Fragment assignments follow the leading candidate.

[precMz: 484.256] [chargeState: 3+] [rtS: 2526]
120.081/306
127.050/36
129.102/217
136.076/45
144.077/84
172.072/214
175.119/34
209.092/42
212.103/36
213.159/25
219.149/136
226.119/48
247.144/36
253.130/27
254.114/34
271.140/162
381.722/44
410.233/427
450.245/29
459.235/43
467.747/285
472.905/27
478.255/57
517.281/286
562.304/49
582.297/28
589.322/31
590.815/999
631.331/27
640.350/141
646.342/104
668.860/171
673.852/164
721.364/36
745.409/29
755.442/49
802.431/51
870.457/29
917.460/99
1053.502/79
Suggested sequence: none found
Neutral mass: 1449.746 Da

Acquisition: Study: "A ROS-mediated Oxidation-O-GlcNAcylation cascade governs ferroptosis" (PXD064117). Derived from Homo sapiens. Conditions of this sample: material: immunoprecipitated FOXK2 protein; extract: FOXK2 immunoprecipitation, S-Trap digest. Proteins were proteolysed with trypsin. MS2 spectra: HCD, acquired on Orbitrap Fusion Lumos.